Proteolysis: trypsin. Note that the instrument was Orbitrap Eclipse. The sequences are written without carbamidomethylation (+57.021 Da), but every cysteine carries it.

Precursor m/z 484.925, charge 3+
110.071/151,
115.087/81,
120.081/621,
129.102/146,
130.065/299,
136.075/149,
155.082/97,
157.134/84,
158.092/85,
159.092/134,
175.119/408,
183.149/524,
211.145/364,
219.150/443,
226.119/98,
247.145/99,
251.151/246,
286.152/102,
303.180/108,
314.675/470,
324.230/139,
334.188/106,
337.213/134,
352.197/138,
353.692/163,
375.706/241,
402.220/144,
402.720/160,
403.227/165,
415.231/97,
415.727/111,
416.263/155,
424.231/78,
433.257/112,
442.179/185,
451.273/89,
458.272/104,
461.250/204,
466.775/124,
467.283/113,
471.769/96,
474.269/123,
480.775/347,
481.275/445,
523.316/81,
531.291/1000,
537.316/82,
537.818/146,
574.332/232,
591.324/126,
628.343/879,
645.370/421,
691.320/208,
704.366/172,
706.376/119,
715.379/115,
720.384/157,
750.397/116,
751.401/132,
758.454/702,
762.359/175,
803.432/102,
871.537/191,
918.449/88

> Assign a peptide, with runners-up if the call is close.
1. LHTVWTSPGAIDR | very strong, 99%

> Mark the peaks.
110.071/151 [imm H],
115.087/81 [unassigned],
120.081/621 [unassigned],
129.102/146 [unassigned],
130.065/299 [unassigned],
136.075/149 [unassigned],
155.082/97 [unassigned],
157.134/84 [unassigned],
158.092/85 [y1-NH3],
159.092/134 [imm W],
175.119/408 [y1],
183.149/524 [unassigned],
211.145/364 [unassigned],
219.150/443 [unassigned],
226.119/98 [internal PGA],
247.145/99 [unassigned],
251.151/246 [b2],
286.152/102 [unassigned],
303.180/108 [unassigned],
314.675/470 [y6^2],
324.230/139 [unassigned],
334.188/106 [b3-H2O],
337.213/134 [unassigned],
352.197/138 [b3],
353.692/163 [unassigned],
375.706/241 [unassigned],
402.220/144 [unassigned],
402.720/160 [unassigned],
403.227/165 [y3],
415.231/97 [unassigned],
415.727/111 [unassigned],
416.263/155 [unassigned],
424.231/78 [unassigned],
433.257/112 [b4-H2O],
442.179/185 [unassigned],
451.273/89 [b4],
458.272/104 [unassigned],
461.250/204 [unassigned],
466.775/124 [unassigned],
467.283/113 [unassigned],
471.769/96 [unassigned],
474.269/123 [y4],
480.775/347 [unassigned],
481.275/445 [unassigned],
523.316/81 [unassigned],
531.291/1000 [y5],
537.316/82 [unassigned],
537.818/146 [unassigned],
574.332/232 [unassigned],
591.324/126 [unassigned],
628.343/879 [y6],
645.370/421 [unassigned],
691.320/208 [unassigned],
704.366/172 [unassigned],
706.376/119 [unassigned],
715.379/115 [y7],
720.384/157 [b6-H2O],
750.397/116 [unassigned],
751.401/132 [unassigned],
758.454/702 [unassigned],
762.359/175 [unassigned],
803.432/102 [unassigned],
871.537/191 [unassigned],
918.449/88 [unassigned]

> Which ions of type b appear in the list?
b2, b3 and b4.

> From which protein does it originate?
Phosphatidylinositol phosphate synthase (pgsA1, P9WPG7), residues 196 to 208.

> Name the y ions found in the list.
y1, y3, y4, y5, y6 and y7.